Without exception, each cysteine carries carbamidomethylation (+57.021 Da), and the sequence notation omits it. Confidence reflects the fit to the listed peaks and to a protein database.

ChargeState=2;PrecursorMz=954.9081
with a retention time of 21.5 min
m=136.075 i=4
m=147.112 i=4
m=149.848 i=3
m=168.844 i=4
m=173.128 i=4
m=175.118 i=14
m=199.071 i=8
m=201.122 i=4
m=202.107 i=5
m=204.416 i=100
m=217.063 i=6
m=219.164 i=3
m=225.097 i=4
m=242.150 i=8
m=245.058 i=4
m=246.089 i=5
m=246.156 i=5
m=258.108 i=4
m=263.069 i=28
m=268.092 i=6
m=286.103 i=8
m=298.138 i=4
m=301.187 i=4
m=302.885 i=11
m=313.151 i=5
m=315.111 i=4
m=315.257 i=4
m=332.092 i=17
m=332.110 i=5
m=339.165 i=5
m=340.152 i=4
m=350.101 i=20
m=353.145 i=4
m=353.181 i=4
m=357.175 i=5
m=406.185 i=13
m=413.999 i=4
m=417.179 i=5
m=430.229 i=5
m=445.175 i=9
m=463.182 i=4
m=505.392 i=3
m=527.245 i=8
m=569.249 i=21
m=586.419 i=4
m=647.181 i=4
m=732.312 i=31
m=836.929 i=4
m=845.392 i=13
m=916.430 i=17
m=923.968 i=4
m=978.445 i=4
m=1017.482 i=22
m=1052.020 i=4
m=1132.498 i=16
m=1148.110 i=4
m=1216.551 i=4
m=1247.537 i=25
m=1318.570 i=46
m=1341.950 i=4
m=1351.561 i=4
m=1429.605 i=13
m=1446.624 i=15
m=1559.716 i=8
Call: M(ox)N(deam)SLQADDTAIYYCAR
Chance of being right: 99%
Elemental formula: C79H121N21O30S2; Theoretical neutral mass: 1907.8030 Da; Intensity explained: 61%; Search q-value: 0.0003
Fragment matches:
  136.075 imm. Y
  173.128 SL-CO internal
  175.118 y1
  199.071 b2-CH4SO
  201.122 SL internal
  242.150 LQ internal
  245.058 b2-H2O
  246.156 y2
  263.069 b2
  286.103 b3-CH4SO
  332.092 b3-H2O
  332.110 DDT internal
  350.101 b3
  406.185 y3
  445.175 b4-H2O
  463.182 b4
  527.245 b5-CH4SO
  569.249 y4
  732.312 y5
  845.392 y6
  916.430 y7
  1017.482 y8
  1132.498 y9
  1247.537 y10
  1318.570 y11
  1429.605 y12-NH3
  1446.624 y12
  1559.716 y13

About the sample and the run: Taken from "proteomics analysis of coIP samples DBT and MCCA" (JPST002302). The sample was prepared from Mus musculus. Recorded for this sample: genotype: wild type; treatment: IgG control pull-down. The digesting enzyme was trypsin. Note that the data were acquired on Q Exactive with HCD fragmentation.